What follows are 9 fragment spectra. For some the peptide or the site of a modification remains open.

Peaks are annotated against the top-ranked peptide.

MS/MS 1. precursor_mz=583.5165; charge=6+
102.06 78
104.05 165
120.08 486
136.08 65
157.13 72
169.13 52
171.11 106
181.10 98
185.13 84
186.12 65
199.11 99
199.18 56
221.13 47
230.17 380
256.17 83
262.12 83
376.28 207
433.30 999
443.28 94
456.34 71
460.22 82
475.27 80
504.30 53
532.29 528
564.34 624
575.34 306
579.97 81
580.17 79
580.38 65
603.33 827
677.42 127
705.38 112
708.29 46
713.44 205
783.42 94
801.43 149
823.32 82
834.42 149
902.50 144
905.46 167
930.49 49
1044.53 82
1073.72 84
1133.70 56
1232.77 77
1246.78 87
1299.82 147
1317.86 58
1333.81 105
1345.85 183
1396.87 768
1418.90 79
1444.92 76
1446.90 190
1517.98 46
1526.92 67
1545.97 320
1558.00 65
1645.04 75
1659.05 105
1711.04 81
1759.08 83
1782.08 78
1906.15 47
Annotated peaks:
- y1 +K(tmt), 376.28
- y2 +G, 433.30
- y3 +M, 564.34
- y4 +L, 677.42
- b3 +(tmt)-STG, 475.27
- b4 +G, 532.29
- b5 +A, 603.33
- b7 +PT, 801.43
- y10-H2O, 1558.00
- b7-H2O, 783.42
- b8-H2O, 930.49
- b9-H2O, 1044.53
- a4, 504.30
- a5, 575.34
- internal PT-CO, 171.11
- internal PT-H2O, 181.10
- internal PT, 199.11
- internal FN, 262.12
- internal PTFN, 460.22
- immonium M, 104.05
- immonium F, 120.08
- tag ion, 230.17
Best hit: (tmt)-STGGAPTFNVTVTK(tmt)TDK(tmt)TLVLLMGK(tmt) (confidence 90%)
Monoisotopic mass: 3495.0558 Da; Precursor mass error: -0.1 ppm; Matched intensity: 55%; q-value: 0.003; Neutral mass: 3495.055 Da

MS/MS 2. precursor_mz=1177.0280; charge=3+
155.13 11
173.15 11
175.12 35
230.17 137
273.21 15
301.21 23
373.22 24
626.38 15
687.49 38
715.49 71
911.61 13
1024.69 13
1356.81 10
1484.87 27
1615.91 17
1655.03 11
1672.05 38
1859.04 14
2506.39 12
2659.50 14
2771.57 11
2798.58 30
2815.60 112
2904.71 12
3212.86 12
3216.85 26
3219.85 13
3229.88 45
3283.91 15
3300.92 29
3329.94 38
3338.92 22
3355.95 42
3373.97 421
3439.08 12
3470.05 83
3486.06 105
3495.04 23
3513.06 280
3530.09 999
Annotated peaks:
- y1 +R, 175.12
- y3 +PT, 373.22
- y5 +PR, 626.38
- y10, 1672.05
- b1 +(tmt)-A, 301.21
- b3 +GK(tmt), 715.49
- b5 +PV, 911.61
- b6 +I, 1024.69
- b9 +C(cam)AT, 1356.81
- b10 +Q, 1484.87
- b11 +M, 1615.91
- y10-NH3, 1655.03
- a1, 273.21
- a3, 687.49
- tag ion, 230.17
Best hit: (tmt)-AGK(tmt)PVIC(cam)ATQMLESMIK(tmt)K(tmt)PRPTR (confidence 90%)
Monoisotopic mass: 3528.0642 Da; Precursor mass error: -0.6 ppm; Matched intensity: 17%; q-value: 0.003; Neutral mass: 3528.062 Da

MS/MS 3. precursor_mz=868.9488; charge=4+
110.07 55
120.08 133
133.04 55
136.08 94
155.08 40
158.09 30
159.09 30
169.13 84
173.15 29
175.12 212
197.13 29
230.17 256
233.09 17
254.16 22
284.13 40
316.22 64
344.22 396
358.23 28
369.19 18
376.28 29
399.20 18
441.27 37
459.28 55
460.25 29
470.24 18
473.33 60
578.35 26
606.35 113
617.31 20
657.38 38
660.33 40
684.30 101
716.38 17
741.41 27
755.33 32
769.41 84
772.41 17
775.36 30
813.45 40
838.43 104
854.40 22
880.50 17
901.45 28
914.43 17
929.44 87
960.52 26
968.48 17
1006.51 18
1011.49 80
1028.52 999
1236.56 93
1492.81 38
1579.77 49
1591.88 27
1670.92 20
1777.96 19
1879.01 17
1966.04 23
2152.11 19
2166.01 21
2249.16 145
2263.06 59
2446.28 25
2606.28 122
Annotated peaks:
- y1 +R, 175.12
- y7, 772.41
- y9 +AY, 1006.51
- y11 +K(tmt)E, 1492.81
- y12 +V, 1591.88
- y13 +W, 1777.96
- y14 +T, 1879.01
- y15 +S, 1966.04
- y17 +GE, 2152.11
- y18 +P, 2249.16
- b1 +(tmt)-Q, 358.23
- b2 +T, 459.28
- b3 +F, 606.35
- b4 +Y, 769.41
- b5 +C(cam), 929.44
- b6 +V, 1028.52
- y1-NH3, 158.09
- b2-H2O, 441.27
- b6-NH3, 1011.49
- a3, 578.35
- a4, 741.41
- a5, 901.45
- internal PG, 155.08
- internal VP-CO, 169.13
- internal VP, 197.13
- internal PGE, 284.13
- immonium F, 120.08
- immonium C(cam), 133.04
- immonium Y, 136.08
- immonium W, 159.09
- tag ion, 230.17
Best hit: (tmt)-QTFYC(cam)VPVPGESTWVK(tmt)EAYVNANQAR (confidence 99%)
Monoisotopic mass: 3471.7651 Da; Precursor mass error: +0.3 ppm; Matched intensity: 63%; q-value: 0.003; Neutral mass: 3471.766 Da

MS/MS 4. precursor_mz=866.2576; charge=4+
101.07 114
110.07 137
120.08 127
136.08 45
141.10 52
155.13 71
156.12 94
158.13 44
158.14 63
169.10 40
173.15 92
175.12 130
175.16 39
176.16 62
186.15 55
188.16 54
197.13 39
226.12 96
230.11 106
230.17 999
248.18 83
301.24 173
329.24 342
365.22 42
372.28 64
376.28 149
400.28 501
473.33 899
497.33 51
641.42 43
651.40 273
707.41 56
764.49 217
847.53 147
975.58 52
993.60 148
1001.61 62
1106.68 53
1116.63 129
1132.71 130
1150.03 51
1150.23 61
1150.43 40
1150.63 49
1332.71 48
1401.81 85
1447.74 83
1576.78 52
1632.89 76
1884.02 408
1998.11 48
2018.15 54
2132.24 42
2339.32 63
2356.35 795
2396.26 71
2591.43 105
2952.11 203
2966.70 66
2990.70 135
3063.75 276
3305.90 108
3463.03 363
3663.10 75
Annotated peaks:
- y1 +K(tmt), 376.28
- y2 +P, 473.33
- y13, 2018.15
- y16 +PQI, 2356.35
- b1 +(tmt)-V, 329.24
- b2 +A, 400.28
- b3 +P, 497.33
- b5 +PG, 651.40
- b6 +L, 764.49
- b8 +TQ, 993.60
- b9 +I, 1106.68
- y16-NH3, 2339.32
- b7-H2O, 847.53
- b8-H2O, 975.58
- a1, 301.24
- a2, 372.28
- internal AP-CO, 141.10
- internal AP, 169.10
- internal PQ, 226.12
- internal TQ, 230.11
- internal PPGL, 365.22
- immonium Q, 101.07
- immonium F, 120.08
- tag ion, 230.17
Best hit: (tmt)-VAPPGLTQIPQIQK(tmt)TEISFRPNDPK(tmt) (confidence 90%)
Monoisotopic mass: 3461.0015 Da; Precursor mass error: -0.0 ppm; Matched intensity: 59%; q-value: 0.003; Neutral mass: 3461.001 Da

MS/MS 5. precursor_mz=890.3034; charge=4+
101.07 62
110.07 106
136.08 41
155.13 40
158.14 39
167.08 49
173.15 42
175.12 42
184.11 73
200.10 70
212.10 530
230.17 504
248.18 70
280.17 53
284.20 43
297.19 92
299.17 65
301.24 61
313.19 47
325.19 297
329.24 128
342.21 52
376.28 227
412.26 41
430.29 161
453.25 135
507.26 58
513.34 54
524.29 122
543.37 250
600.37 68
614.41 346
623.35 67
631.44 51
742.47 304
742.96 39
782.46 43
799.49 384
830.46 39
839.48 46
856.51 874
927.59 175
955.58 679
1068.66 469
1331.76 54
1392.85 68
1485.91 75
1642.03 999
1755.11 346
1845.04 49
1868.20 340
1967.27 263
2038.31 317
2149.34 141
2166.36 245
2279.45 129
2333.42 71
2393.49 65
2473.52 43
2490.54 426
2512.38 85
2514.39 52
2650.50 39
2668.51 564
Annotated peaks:
- y1 +K(tmt), 376.28
- y2 +H, 513.34
- y3 +S, 600.37
- y5 +TE, 830.46
- y8 +PK(tmt)K(tmt), 1642.03
- y9 +L, 1755.11
- y10 +L, 1868.20
- y11 +V, 1967.27
- y12 +A, 2038.31
- y13 +Q, 2166.36
- y14 +I, 2279.45
- y15 +N, 2393.49
- y16 +P, 2490.54
- b1 +(tmt)-V, 329.24
- b2 +T, 430.29
- b3 +I, 543.37
- b4 +A, 614.41
- b5 +Q, 742.47
- b6 +G, 799.49
- b7 +G, 856.51
- b8 +V, 955.58
- b9 +L, 1068.66
- b12 +PNI, 1392.85
- y13-NH3, 2149.34
- y16-NH3, 2473.52
- b6-NH3, 782.46
- b7-NH3, 839.48
- a1, 301.24
- a8, 927.59
- internal PN-CO, 184.11
- internal AQ, 200.10
- internal PN, 212.10
- internal AVL, 284.20
- internal QAV, 299.17
- internal IAQ, 313.19
- internal LPN, 325.19
- internal IQAV, 412.26
- internal PNIQ, 453.25
- internal PNIQA, 524.29
- internal PNIQAV, 623.35
- immonium Q, 101.07
- immonium H, 110.07
- tag ion, 230.17
Best hit: (tmt)-VTIAQGGVLPNIQAVLLPK(tmt)K(tmt)TESHK(tmt) (confidence 99%)
Monoisotopic mass: 3557.1844 Da; Precursor mass error: +0.0 ppm; Matched intensity: 86%; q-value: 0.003; Neutral mass: 3557.184 Da

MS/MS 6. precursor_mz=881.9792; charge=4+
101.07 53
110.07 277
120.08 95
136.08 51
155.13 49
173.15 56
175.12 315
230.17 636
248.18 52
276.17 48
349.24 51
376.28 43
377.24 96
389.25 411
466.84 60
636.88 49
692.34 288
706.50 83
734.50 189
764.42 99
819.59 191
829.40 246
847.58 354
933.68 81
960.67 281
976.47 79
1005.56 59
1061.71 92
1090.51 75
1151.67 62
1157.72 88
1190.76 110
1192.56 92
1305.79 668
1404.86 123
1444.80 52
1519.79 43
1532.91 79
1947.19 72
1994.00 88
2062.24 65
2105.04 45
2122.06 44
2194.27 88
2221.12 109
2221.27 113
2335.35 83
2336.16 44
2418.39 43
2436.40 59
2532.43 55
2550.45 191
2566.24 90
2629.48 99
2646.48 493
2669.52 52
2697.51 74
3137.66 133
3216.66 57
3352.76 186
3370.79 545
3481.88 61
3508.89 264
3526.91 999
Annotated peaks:
- y1 +R, 175.12
- y2 +T, 276.17
- y3 +L, 389.25
- y6 +GMD, 692.34
- y7 +H, 829.40
- y8 +F, 976.47
- y9 +N, 1090.51
- b1 +(tmt)-F, 377.24
- b2 +K(tmt), 734.50
- b3 +L, 847.58
- b4 +I, 960.67
- b5 +T, 1061.71
- b6 +E, 1190.76
- b7 +D, 1305.79
- b8 +V, 1404.86
- b9 +Q, 1532.91
- b11 +GK(tmt), 1947.19
- b13 +NC(cam), 2221.27
- b15-NH3, 2418.39
- b16-NH3, 2532.43
- a1, 349.24
- a2, 706.50
- a3, 819.59
- immonium Q, 101.07
- immonium H, 110.07
- immonium F, 120.08
- tag ion, 230.17
Best hit: (tmt)-FK(tmt)LITEDVQGK(tmt)NC(cam)LTNFHGMDLTR (confidence 99%)
Monoisotopic mass: 3523.8888 Da; Precursor mass error: -0.3 ppm; Matched intensity: 52%; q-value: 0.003; Neutral mass: 3523.888 Da

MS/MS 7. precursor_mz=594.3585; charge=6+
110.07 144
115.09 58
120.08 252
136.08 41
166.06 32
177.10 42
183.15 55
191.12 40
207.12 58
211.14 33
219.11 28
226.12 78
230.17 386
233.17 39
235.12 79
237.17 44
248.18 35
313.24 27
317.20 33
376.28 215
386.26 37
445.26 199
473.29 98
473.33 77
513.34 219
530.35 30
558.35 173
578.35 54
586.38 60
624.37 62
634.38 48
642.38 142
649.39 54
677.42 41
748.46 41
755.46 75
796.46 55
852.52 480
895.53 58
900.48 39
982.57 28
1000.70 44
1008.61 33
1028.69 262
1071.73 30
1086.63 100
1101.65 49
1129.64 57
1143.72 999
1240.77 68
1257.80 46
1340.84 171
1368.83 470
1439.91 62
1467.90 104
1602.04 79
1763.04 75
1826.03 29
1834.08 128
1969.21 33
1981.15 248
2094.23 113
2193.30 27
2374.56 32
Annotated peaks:
- y1 +K(tmt), 376.28
- y2 +H, 513.34
- y3 +E, 642.38
- y4 +L, 755.46
- y5 +P, 852.52
- y7 +PH, 1086.63
- y11, 1763.04
- y12 +A, 1834.08
- y13 +F, 1981.15
- y14 +L, 2094.23
- y15 +V, 2193.30
- b1 +(tmt)-S, 317.20
- b2 +Q, 445.26
- b3 +L, 558.35
- b5 +LK(tmt), 1028.69
- b6 +D, 1143.72
- b7 +P, 1240.77
- b8 +Q, 1368.83
- b9 +V, 1467.90
- y3-H2O, 624.37
- y13-NH3++, 982.57
- a3, 530.35
- a5, 1000.70
- a8, 1340.84
- a9, 1439.91
- internal PL-CO, 183.15
- internal FA-CO, 191.12
- internal PH-CO, 207.12
- internal PL, 211.14
- internal FA, 219.11
- internal PQ, 226.12
- internal PH, 235.12
- internal K(tmt)D, 473.29
- internal GYK(tmt), 578.35
- internal LK(tmt)D, 586.38
- internal AGYK(tmt), 649.39
- internal GYK(tmt)V, 677.42
- immonium H, 110.07
- immonium F, 120.08
- immonium Y, 136.08
- tag ion, 230.17
Best hit: (tmt)-SQLLK(tmt)DPQVLFAGYK(tmt)VPHPLEHK(tmt) (confidence 99%)
Monoisotopic mass: 3560.1054 Da; Precursor mass error: +0.5 ppm; Matched intensity: 86%; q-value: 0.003; Neutral mass: 3560.107 Da

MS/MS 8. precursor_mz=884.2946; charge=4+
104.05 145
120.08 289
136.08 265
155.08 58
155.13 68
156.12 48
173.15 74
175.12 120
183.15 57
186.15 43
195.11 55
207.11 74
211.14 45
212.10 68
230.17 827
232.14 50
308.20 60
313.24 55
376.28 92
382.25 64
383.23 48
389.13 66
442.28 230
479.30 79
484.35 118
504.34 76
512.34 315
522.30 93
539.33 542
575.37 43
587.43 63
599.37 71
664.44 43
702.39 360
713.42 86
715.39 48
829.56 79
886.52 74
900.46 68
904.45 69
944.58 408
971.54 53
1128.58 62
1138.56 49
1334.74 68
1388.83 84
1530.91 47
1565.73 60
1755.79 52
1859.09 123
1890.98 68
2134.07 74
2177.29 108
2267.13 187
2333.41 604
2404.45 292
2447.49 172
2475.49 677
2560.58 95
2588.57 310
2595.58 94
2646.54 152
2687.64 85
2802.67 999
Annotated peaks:
- y1 +K(tmt), 376.28
- y6, 886.52
- y20, 2595.58
- b4, 599.37
- b5 +N, 713.42
- tag ion, 230.17
Best hit: (tmt)-GALQNIIPASTGAAK(tmt)AVGK(tmt)VIPELNGK(tmt) (confidence 60%) or none of these (confidence 40%)
Neutral mass: 3533.149 Da

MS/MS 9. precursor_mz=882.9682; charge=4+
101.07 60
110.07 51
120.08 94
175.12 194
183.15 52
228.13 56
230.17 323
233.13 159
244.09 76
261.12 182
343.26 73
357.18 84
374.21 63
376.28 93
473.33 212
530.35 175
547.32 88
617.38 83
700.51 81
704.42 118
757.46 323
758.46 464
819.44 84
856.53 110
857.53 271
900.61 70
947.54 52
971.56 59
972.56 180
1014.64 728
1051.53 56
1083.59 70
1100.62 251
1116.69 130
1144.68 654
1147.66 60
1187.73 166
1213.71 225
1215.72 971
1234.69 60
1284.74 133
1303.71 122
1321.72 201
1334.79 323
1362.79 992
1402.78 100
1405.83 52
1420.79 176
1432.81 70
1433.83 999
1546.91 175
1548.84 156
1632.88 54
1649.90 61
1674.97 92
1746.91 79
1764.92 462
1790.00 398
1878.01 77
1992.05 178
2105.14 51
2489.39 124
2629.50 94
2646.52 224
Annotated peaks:
- y1 +K(tmt), 376.28
- y2 +P, 473.33
- y3 +G, 530.35
- y4 +S, 617.38
- y5 +S, 704.42
- y6 +D, 819.44
- y8 +TM, 1051.53
- b4, 947.54
- b6 +LS, 1147.66
- b7 +S, 1234.69
- b8 +S, 1321.72
- b9 +V, 1420.79
- b10 +Q, 1548.84
- b11 +T, 1649.90
- b12 +D, 1764.92
- b13 +I, 1878.01
- b14 +N, 1992.05
- b15 +L, 2105.14
- b8-H2O, 1303.71
- b9-H2O, 1402.78
- b11-NH3, 1632.88
- b12-H2O, 1746.91
- internal LPY, 374.21
- immonium Q, 101.07
- tag ion, 230.17
Best hit: (tmt)-AK(tmt)C(cam)ELSSSVQTDINLPYLTMDSSGPK(tmt) (confidence 99%)
Monoisotopic mass: 3527.8460 Da; Precursor mass error: -0.7 ppm; Matched intensity: 25%; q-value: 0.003; Neutral mass: 3527.844 Da

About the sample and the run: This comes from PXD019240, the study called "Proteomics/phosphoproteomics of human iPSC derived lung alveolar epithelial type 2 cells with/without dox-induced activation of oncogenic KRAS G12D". The material is from Homo sapiens. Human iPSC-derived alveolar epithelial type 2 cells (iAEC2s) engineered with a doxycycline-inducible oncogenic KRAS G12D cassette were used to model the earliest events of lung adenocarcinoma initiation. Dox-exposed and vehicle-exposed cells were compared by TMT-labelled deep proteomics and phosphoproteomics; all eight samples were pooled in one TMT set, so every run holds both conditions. The peptides result from digestion with trypsin. The mass spectrometer was Q Exactive HF-X. Charge deconvolution was applied to those fragments whose charge was readable.